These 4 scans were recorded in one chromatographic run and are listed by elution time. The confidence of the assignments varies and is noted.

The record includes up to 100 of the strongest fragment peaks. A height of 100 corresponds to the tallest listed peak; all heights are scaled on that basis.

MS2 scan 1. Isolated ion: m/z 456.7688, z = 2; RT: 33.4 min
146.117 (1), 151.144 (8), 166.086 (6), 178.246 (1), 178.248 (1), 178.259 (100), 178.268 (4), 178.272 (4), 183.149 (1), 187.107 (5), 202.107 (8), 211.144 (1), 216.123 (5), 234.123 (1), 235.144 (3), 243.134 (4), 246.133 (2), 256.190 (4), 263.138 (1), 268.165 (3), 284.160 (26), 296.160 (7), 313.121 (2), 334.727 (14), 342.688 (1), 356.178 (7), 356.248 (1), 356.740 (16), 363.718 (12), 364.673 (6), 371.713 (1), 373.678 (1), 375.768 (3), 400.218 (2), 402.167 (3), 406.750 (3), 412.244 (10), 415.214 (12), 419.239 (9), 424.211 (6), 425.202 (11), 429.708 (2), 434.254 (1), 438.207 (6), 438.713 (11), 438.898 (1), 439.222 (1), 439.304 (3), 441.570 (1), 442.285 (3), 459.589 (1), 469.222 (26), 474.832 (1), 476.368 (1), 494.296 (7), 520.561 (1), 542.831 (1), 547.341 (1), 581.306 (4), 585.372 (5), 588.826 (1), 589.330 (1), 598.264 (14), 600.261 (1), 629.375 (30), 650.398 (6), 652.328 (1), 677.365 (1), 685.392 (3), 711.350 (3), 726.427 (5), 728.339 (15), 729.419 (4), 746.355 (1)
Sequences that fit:
1. YVRPLPPA (80%)
Peak labels: {"y2": 187.107, "a2": 235.144, "b2": 263.138, "y3": 284.160, "b6^2": 363.718, "b7^2": 412.244, "b3": 419.239, "y5": 494.296, "b5": 629.375, "y6": 650.398, "b6": 726.427}

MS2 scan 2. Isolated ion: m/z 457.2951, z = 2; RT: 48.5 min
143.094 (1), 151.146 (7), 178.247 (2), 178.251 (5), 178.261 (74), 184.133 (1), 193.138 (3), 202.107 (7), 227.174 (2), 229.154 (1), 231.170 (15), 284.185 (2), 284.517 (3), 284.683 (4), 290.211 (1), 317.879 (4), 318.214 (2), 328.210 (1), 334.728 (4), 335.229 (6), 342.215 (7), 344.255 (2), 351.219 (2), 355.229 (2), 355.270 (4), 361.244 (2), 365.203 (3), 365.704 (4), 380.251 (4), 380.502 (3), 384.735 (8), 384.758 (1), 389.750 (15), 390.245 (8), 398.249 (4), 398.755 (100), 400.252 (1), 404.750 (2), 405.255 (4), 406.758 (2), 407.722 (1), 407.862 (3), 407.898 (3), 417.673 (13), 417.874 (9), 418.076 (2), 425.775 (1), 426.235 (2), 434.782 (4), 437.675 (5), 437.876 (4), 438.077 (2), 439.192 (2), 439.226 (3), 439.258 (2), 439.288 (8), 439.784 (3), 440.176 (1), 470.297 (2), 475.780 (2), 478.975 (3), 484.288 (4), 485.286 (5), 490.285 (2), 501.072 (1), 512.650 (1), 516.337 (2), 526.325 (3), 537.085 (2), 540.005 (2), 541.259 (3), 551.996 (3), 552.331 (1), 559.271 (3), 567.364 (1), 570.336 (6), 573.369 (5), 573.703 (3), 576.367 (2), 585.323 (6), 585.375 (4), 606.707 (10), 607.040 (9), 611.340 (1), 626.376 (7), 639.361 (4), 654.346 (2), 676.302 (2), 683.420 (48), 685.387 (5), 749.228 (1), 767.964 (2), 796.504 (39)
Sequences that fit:
1. RLQTALLV (60%)
Peak labels: {"int(LL)": 227.174, "y2": 231.170, "b6^2": 342.215, "y3": 344.255, "b7-H2O^2": 389.750, "b7-NH3^2": 390.245, "b3": 398.249, "b7^2": 398.755, "y5": 516.337, "b5": 570.336, "b6": 683.420, "b7": 796.504}

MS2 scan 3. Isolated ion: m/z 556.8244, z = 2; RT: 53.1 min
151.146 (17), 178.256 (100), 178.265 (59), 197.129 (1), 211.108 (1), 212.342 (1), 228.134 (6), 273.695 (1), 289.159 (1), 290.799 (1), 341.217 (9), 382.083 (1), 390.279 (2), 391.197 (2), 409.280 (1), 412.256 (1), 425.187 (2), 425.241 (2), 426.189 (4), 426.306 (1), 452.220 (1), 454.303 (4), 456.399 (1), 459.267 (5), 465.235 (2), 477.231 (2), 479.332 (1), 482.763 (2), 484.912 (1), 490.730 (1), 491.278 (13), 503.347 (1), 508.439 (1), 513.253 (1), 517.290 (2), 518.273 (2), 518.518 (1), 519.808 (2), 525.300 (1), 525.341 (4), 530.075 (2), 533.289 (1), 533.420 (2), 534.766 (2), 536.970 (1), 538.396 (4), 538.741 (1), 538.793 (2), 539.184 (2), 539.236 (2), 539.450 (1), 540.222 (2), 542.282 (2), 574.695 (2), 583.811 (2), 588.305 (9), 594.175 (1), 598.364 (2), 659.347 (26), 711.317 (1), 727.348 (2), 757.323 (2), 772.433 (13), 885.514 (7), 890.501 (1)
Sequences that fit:
1. INLLAENGRL (98%)
Molecular formula: C48H85N15O15
Peak labels: {"b2-NH3": 211.108, "b2": 228.134, "b3": 341.217, "int(NLLA)": 412.256, "a4": 426.306, "b4": 454.303, "y4": 459.267, "b9-NH3^2": 482.763, "b9^2": 491.278, "b5": 525.341, "y5": 588.305, "y6": 659.347, "y7": 772.433, "y8": 885.514}

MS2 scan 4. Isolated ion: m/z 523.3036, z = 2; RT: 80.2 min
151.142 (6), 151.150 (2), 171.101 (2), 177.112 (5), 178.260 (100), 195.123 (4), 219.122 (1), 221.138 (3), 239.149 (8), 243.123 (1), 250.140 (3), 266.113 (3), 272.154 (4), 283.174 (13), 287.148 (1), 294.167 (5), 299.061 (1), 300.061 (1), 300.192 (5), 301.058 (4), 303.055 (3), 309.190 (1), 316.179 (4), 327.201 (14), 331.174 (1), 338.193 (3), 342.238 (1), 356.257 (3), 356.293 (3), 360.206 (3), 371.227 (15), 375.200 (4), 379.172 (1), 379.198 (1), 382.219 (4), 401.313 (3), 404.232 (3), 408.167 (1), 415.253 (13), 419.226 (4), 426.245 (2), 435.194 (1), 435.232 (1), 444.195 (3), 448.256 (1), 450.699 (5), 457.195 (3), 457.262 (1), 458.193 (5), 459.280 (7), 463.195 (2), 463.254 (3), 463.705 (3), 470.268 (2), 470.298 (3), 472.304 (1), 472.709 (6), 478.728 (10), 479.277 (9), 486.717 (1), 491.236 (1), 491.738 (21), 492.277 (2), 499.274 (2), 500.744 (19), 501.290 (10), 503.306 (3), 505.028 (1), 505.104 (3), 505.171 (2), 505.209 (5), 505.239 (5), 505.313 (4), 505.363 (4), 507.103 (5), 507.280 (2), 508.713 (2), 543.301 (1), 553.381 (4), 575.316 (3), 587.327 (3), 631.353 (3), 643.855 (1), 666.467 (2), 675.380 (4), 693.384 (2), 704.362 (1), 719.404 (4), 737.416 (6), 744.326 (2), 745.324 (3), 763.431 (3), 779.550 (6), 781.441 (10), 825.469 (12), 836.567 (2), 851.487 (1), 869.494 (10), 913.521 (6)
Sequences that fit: no peptide assigned

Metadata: The sample analysed here came from Homo sapiens. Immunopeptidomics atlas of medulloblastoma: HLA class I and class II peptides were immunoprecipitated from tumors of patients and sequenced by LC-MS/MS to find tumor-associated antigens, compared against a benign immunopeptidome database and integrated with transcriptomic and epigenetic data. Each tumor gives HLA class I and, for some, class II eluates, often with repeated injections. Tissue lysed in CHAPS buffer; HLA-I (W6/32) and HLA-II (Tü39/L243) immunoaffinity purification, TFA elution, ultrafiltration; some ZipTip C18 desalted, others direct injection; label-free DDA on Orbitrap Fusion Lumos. Experimental condition: material: brain tumor tissue; clinical group: medulloblastoma; extract: HLA class I immunoprecipitation (W6/32). Proteolytic digestion was not part of the sample preparation. Which instrument and fragmentation? Orbitrap Fusion Lumos and CID.